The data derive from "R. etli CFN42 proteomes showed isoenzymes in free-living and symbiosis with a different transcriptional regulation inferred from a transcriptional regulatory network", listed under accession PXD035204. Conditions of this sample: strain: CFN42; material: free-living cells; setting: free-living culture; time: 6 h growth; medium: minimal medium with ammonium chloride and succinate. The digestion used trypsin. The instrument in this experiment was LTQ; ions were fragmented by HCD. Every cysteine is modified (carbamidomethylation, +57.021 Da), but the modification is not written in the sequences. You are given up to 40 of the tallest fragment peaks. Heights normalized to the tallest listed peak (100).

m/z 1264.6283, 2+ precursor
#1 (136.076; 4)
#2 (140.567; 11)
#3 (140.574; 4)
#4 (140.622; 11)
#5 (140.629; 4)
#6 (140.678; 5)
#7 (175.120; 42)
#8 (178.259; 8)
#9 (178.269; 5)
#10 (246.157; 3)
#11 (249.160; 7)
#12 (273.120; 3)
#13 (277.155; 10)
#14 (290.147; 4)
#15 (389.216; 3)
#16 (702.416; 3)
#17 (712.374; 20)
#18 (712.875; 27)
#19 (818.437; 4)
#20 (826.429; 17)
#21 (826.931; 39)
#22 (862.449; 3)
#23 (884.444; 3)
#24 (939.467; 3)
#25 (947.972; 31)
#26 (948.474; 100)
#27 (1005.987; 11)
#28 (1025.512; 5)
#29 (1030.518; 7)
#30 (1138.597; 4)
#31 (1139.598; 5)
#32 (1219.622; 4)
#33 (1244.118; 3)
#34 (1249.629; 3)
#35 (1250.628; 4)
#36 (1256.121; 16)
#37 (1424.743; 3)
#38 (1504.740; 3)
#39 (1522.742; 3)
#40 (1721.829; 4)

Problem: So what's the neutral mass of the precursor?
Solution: 2527.242 Da, from (m/z − 1.00728) × 2.

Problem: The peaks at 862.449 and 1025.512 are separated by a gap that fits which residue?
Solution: The gap is 163.063, which matches tyrosine (Y), residue mass 163.063.

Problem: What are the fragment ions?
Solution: 136.076 = Imm-Y, 175.120 = y1, 249.160 = a2, 273.120 = y2-NH3, 277.155 = b2, 290.147 = y2, 389.216 = y3, 702.416 = y6, 712.374 = y11 2+, 712.875 = y11 2+ isotope, 826.429 = y13 2+, 862.449 = y7, 939.467 = y16-NH3 2+, 947.972 = y16 2+, 1025.512 = y8, 1138.597 = y9, 1139.598 = y9 isotope, 1249.629 = y10-H2O, 1250.628 = y10-H2O isotope, 1256.121 = precursor-NH3 2+

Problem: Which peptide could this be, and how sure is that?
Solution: LYIEDGADIDRELYCSLLVDR
Confidence in the match: 0.99

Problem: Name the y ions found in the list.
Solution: y1, y2, y3, y6, y7, y8, y9, y11, y13 and y16.

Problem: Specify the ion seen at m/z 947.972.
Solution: The ion y16 2+ gives the peak at m/z 947.972; it corresponds to the last 16 residues (GADIDRELYCSLLVDR), charge 2+.

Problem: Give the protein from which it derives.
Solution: Succinate--CoA ligase [ADP-forming] subunit beta (sucC, Q2K3F0), residues 106 to 126.

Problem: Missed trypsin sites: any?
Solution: 1 skipped, after R11.